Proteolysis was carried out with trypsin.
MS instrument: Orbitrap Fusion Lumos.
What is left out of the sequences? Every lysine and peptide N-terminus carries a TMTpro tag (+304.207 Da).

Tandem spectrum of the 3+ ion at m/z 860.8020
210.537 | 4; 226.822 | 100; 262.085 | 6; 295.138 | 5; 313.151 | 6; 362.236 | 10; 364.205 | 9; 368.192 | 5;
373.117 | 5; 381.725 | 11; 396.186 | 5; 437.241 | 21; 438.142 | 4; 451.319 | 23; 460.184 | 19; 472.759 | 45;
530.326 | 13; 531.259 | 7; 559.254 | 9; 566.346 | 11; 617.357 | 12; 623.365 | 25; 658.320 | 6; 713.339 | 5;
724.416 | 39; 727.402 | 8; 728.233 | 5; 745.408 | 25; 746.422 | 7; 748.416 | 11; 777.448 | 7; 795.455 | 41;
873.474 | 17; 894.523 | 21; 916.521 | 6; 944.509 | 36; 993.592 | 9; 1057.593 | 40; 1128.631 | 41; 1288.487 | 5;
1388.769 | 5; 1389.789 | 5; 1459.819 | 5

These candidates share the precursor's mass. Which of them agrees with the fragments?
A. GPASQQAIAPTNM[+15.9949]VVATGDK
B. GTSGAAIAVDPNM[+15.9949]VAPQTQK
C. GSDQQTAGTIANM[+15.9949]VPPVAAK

The peptide is GPASQQAIAPTNM[+15.9949]VVATGDK (A). Count the b and y ions that match: 15 for A, 2 for B and 2 for C.

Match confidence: 99%
Matched peaks: 451.319 (y1), 566.346 (y2), 623.365 (y3), 724.416 (y4), 795.455 (y5), 894.523 (y6), 993.592 (y7), 362.236 (b1), 530.326 (b3), 617.357 (b4), 745.408 (b5), 873.474 (b6), 944.509 (b7), 1057.593 (b8), 1128.631 (b9), 777.448 (y5-H2O), 1388.769 (y11-CH4SO), 727.402 (b5-H2O), 916.521 (a7), 262.085 (internal NM[+15.9949]), 295.138 (internal PTN-H2O), 313.151 (internal PTN), 460.184 (internal PTNM[+15.9949]), 559.254 (internal PTNM[+15.9949]V), 658.320 (internal PTNM[+15.9949]VV)